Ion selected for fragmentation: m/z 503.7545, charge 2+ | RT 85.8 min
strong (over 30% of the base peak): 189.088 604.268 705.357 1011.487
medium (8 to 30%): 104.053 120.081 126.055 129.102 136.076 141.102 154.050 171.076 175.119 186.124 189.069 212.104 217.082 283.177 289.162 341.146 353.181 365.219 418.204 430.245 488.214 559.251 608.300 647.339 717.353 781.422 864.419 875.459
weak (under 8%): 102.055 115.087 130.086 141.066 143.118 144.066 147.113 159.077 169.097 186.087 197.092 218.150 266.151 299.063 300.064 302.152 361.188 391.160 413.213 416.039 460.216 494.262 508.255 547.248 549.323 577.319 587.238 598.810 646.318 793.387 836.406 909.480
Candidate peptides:
1. MGIPNEFAK | 99%
Modifications: none | Calculated monoisotopic mass: 1005.4954 Da | Precursor error: -0.9 ppm | Intensity explained: 40% | Bonds covered: 8 of 8 | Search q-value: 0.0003 | Species: Saccharomyces cerevisiae | Measured neutral mass: 1005.494 Da | Residues whose order the peaks leave open: none
Peak assignments:
- 102.055: imm(E)
- 104.053: imm(M)
- 120.081: imm(F)
- 129.102: y_1-H2O
- 130.086: y_1-NH3
- 147.113: y_1
- 189.069: b_2
- 218.150: y_2
- 302.152: b_3
- 341.146: internal PNE
- 353.181: y_6 2+
- 365.219: y_3
- 391.160: internal NEF
- 488.214: internal PNEF
- 494.262: y_4
- 559.251: internal PNEFA
- 608.300: y_5
- 705.357: y_6
- 875.459: y_8

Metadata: The sample originates from Saccharomyces cerevisiae. Sample conditions: material: mitochondria. The peptides come from proteins digested with trypsin. Analysis was carried out on Orbitrap Exploris 480.